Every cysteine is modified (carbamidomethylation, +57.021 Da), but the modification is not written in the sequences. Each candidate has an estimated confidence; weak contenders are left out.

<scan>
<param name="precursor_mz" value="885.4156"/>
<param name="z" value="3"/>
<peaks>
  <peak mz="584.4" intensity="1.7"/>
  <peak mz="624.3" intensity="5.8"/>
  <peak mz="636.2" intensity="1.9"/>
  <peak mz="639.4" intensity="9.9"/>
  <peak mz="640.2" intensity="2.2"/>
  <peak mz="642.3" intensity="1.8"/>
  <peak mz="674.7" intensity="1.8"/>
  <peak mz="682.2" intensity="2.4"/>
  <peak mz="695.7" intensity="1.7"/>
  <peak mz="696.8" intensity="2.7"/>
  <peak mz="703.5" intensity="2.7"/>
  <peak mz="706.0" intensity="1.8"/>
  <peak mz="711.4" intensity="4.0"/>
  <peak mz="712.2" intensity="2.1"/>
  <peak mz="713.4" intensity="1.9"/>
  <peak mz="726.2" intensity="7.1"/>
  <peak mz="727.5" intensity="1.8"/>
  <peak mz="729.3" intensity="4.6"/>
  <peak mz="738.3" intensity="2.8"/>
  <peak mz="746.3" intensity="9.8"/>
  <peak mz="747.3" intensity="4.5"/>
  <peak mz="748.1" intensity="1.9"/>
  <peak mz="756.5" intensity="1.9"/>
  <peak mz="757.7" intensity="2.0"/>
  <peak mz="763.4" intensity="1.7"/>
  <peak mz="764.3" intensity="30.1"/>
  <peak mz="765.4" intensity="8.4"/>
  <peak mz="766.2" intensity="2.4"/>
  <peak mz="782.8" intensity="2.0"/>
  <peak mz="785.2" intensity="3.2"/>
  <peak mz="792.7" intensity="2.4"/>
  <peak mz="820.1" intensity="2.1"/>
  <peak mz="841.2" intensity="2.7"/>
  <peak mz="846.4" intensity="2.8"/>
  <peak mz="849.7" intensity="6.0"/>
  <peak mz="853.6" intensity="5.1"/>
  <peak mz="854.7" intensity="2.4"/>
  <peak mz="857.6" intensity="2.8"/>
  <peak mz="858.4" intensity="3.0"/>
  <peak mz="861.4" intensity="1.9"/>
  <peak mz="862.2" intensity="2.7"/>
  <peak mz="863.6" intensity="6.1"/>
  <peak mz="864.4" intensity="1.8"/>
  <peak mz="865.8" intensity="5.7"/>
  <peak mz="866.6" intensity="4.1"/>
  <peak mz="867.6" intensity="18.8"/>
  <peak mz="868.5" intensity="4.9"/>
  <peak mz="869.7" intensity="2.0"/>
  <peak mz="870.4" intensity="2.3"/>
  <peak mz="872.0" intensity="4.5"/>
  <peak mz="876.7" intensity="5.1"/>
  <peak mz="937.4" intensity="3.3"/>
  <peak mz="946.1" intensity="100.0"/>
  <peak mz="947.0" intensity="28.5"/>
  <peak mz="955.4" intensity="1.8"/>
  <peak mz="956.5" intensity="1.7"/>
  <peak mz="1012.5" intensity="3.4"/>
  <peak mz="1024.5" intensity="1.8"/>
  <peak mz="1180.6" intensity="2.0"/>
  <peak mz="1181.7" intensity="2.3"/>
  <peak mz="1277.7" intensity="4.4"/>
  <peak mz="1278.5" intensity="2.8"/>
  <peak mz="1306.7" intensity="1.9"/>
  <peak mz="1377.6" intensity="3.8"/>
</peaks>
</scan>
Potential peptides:
* MYQGGAGVPPGAYGAPEDGPAPGAGGAGPK (prob. 0.90)
Formula: C116H172N32O38S
Error: +0.7 ppm
Share of listed intensity explained: 47%
Bonds covered: 4 of 29
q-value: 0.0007
Protein's organism: Ceratopteris richardii
Order not shown by the fragments: M1-V8, P9-Y13, G14-A15, P16-A21, P22-K30
Ions assigned: 639.4 y15(2+), 703.5 y17(2+), 711.4 y9, 746.3 b8-18, 764.3 b8, 765.4 b8 M+1, 946.1 y22(2+), 1277.7 y15, 1278.5 y15 M+1, 1377.6 b15

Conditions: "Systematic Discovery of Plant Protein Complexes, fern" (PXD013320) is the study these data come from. The biological source of the sample is Ceratopteris richardii. Peptides were generated by digestion with trypsin. Analysis was carried out on Orbitrap Fusion. Fragment m/z values are accurate only to about 0.5.